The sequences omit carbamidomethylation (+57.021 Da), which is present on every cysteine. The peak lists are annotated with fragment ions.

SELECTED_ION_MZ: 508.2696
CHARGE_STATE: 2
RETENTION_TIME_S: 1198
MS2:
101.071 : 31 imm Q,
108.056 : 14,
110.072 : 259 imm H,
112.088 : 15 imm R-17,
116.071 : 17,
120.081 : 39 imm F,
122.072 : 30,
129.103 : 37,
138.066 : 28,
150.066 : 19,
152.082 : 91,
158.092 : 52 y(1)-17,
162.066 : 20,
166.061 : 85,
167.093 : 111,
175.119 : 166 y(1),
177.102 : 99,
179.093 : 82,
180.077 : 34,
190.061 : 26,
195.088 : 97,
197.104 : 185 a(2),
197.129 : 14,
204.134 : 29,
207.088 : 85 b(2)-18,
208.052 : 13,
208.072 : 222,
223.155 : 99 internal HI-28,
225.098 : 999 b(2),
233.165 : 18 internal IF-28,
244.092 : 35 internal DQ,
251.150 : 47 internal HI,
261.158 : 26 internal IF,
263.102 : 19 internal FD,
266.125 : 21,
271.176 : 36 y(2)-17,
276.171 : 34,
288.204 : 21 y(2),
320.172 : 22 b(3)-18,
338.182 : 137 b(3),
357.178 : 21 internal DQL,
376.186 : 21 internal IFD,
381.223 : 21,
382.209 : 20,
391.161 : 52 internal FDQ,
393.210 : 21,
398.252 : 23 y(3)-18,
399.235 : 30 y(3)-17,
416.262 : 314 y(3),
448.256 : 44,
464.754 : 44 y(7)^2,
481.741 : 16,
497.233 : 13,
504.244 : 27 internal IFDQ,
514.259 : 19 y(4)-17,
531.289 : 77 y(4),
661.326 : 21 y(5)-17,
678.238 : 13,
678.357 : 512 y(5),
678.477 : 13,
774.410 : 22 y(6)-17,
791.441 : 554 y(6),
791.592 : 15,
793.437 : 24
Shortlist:
- SHIFDQLR (prob. 99%)
Calculated monoisotopic mass: 1014.5247 Da
Precursor mass error: -0.0 ppm
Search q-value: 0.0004
Neutral mass: 1014.525 Da
Residues the ladder does not order: none

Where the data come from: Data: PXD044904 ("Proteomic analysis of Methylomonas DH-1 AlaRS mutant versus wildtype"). Taxonomy: Methylomonas sp. The sample: strain: DH-1; material: cells; medium: nitrate mineral salts medium with 20% methane. The protease here was trypsin. How were the spectra acquired? On Q Exactive Plus, using HCD.